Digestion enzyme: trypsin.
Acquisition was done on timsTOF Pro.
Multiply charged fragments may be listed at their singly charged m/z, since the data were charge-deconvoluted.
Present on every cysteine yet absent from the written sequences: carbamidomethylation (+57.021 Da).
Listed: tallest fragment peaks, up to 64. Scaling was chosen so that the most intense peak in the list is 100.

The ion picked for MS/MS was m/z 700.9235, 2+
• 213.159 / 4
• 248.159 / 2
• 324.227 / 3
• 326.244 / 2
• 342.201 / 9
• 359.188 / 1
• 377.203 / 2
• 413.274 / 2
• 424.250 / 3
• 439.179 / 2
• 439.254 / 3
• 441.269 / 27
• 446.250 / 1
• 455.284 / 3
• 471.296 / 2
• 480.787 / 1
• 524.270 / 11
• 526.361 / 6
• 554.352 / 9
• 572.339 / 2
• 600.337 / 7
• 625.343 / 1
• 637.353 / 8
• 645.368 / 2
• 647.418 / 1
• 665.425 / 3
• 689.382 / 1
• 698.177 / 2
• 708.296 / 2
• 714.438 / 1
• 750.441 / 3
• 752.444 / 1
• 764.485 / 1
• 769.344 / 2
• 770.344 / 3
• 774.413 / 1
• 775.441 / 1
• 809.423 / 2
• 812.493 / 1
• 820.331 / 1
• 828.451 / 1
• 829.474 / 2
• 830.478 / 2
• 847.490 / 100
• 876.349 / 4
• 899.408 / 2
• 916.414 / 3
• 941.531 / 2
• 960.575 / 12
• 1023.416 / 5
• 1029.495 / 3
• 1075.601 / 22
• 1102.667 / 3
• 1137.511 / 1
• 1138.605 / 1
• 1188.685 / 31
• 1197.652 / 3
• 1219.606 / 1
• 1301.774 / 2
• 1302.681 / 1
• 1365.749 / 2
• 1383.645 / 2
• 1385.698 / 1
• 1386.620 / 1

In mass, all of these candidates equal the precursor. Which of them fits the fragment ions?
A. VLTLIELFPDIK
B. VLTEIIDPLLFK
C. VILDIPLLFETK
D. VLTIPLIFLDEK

C fits best. Series b and y, matched ions: 3 for A, 3 for B, 17 for C and 4 for D.

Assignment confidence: secure
Matched peaks: 213.16 [b2], 248.16 [y2], 324.23 [internal IPL], 326.24 [b3], 342.20 [internal ILD], 359.19 [y3-H2O], 377.20 [y3], 413.27 [a4], 424.25 [y7++], 439.25 [internal LDIP], 441.27 [b4], 455.28 [internal ILDI], 471.30 [internal PLLF], 480.79 [y8++], 524.27 [y4], 526.36 [a5], 554.35 [b5], 600.34 [internal PLLFE], 637.35 [y5], 750.44 [y6], 764.49 [b7], 829.47 [y7-H2O], 847.49 [y7], 960.58 [y8], 1075.60 [y9], 1188.69 [y10], 1301.77 [y11]